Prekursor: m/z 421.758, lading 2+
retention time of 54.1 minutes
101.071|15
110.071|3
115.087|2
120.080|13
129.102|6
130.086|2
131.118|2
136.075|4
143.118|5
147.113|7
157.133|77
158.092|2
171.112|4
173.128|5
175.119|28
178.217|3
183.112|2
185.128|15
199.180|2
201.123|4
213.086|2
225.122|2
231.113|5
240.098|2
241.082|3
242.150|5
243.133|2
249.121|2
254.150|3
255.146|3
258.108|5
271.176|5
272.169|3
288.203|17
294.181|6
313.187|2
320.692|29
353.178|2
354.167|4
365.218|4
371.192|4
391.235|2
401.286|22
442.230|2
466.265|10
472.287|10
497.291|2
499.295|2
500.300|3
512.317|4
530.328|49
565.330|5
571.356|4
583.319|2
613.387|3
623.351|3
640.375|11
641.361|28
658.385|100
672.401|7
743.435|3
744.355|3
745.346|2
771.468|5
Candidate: ALQELLR (0.99)
Elemental formula: C37H67N11O11
Calculated mass: 841.5022 Da
Intensity explained: 73%
Protein match: MAGUK p55 subfamily member 2 (MPP2, Q14168)
Organism: Homo sapiens
Observed mass: 841.501 Da
Order not shown by the fragments: none
Peak assignments: 101.07 -> imm Q; 157.13 -> a2; 158.09 -> y1-NH3; 175.12 -> y1; 185.13 -> b2; 225.12 -> internal-EL-H2O; 240.10 -> internal-QE-H2O; 242.15 -> internal-LQ; 243.13 -> internal-EL; 258.11 -> internal-QE; 271.18 -> y2-NH3; 288.20 -> y2; 313.19 -> b3; 320.69 -> y5-H2O++; 353.18 -> internal-LQE-H2O; 371.19 -> internal-LQE; 401.29 -> y3; 442.23 -> b4; 512.32 -> y4-H2O; 530.33 -> y4; 640.38 -> y5-H2O; 641.36 -> y5-NH3; 658.39 -> y5; 771.47 -> y6

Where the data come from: Species sampled: Homo sapiens. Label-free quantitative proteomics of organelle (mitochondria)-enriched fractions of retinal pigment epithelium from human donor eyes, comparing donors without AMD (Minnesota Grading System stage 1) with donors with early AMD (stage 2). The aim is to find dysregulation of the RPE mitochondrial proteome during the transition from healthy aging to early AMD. Sample details: material: retinal pigment epithelium, organelle-enriched fraction; clinical group: no AMD (Minnesota Grading System stage 1). Proteins were digested with trypsin. Mass spectrometer used: Orbitrap Fusion Lumos.